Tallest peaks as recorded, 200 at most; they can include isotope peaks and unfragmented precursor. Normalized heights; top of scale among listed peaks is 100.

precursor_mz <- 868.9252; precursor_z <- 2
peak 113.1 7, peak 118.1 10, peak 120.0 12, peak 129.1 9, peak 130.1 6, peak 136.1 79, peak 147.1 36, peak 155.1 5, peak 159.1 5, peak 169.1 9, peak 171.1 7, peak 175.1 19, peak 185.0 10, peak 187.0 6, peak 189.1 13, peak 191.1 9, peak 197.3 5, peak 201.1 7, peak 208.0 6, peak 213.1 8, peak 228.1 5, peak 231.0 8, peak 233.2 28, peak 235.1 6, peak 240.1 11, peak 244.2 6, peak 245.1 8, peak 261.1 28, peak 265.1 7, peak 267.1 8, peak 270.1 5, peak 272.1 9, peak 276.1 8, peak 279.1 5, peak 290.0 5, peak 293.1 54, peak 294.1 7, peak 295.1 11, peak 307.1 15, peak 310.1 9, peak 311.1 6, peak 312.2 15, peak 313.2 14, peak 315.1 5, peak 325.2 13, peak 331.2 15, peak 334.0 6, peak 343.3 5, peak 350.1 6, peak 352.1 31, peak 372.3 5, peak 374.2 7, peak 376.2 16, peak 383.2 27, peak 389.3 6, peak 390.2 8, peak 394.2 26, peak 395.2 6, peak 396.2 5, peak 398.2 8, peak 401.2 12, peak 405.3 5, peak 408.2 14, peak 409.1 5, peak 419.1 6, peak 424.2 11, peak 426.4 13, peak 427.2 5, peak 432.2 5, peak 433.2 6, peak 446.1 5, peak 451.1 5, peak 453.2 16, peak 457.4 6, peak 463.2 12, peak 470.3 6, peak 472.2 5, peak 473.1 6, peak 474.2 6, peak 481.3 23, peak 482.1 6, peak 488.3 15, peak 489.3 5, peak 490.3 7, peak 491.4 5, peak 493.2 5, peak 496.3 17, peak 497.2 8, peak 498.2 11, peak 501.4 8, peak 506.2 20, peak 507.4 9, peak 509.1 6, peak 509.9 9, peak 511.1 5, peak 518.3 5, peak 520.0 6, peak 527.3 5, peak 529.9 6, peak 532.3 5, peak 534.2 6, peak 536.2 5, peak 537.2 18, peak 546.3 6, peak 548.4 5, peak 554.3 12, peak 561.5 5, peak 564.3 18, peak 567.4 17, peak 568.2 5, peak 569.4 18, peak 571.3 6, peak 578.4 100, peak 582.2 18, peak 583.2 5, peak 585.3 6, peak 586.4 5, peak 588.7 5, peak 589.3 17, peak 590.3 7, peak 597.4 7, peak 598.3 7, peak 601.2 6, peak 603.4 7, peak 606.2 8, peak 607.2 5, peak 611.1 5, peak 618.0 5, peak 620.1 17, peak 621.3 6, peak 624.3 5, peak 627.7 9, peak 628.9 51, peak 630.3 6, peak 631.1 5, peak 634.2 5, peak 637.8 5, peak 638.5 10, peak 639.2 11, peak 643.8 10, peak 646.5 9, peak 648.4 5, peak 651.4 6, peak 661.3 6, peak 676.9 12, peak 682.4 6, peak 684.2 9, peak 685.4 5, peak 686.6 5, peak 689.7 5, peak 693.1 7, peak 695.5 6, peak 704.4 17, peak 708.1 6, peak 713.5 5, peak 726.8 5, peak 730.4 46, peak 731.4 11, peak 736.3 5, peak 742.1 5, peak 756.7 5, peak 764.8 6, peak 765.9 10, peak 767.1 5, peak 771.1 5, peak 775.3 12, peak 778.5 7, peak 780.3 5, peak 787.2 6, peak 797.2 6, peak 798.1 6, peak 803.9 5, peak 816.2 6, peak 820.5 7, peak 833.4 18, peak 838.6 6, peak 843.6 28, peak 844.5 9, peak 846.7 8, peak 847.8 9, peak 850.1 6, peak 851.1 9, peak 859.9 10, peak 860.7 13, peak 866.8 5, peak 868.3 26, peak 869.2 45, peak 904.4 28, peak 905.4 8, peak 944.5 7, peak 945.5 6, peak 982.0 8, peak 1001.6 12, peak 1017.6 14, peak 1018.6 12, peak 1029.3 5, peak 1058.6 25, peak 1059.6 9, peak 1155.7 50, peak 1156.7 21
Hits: {"GMYETPGGTIYALAHR": "99%"}
Molecular formula: C77H117N21O23S | Calculated monoisotopic mass: 1735.8352 Da | Matched intensity: 34% | Bond coverage: 14 of 15 | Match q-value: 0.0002 | From protein: Argininosuccinate synthase (argG, A0A7Y7UQN2) | Position in protein: 277-292 | Neutral mass: 1735.836 Da | Stretches of unproven order: G1-M2
Ions assigned: 136.1 is imm. Y, 171.1 is b2-H2O, 175.1 is y1, 189.1 is b2, 295.1 is y2-NH3, 312.2 is y2, 352.1 is b3, 383.2 is y3, 453.2 is a4, 463.2 is b4-H2O, 481.3 is b4, 482.1 is b4 isotope, 496.3 is y4, 501.4 is y9 2+, 554.3 is a5, 564.3 is b5-H2O, 567.4 is y5, 568.2 is y5 isotope, 578.4 is y11 2+, 582.2 is b5, 583.2 is b5 isotope, 628.9 is y12 2+, 661.3 is b6-H2O, 730.4 is y6, 731.4 is y6 isotope, 736.3 is b7, 775.3 is b8-H2O, 843.6 is y7, 844.5 is y7 isotope, 859.9 is prec-H2O 2+, 944.5 is y8, 1001.6 is y9, 1058.6 is y10, 1059.6 is y10 isotope, 1155.7 is y11, 1156.7 is y11 isotope

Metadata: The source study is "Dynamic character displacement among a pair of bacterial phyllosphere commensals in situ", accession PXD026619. Organisms in this study: Rhizobium sp. Leaf68 and Sphingomonas sp. Leaf257. The protease used was trypsin. Mass spectrometer Orbitrap Fusion, fragmentation HCD. Fragment tolerance: 0.5 m/z.